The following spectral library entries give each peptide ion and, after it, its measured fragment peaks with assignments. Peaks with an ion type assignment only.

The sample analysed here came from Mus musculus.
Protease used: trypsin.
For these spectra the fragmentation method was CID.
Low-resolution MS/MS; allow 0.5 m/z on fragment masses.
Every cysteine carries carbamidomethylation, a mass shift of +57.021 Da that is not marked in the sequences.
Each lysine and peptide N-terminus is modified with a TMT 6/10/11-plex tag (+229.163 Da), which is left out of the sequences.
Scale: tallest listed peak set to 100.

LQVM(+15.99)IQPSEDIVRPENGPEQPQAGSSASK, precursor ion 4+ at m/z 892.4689
• x=376.20 y=20 y1
• x=463.14 y=37 y2
• x=464.13 y=7 y2 isotope
• x=531.34 y=33 y9++
• x=534.22 y=27 y3
• x=621.31 y=17 y4
• x=708.34 y=9 y5
• x=765.11 y=17 y6
• x=766.11 y=8 y6 isotope
• x=800.05 y=20 b12++
• x=877.76 y=91 b13++
• x=906.93 y=15 y16++
• x=958.27 y=8 b6
• x=999.83 y=7 y26+++
• x=1048.06 y=14 b16++
• x=1061.26 y=14 y9
• x=1190.05 y=9 b19++
• x=1253.72 y=100 b20++
• x=1305.17 y=8 y23++
• x=1366.27 y=9 b22++
Estimated confidence: 99%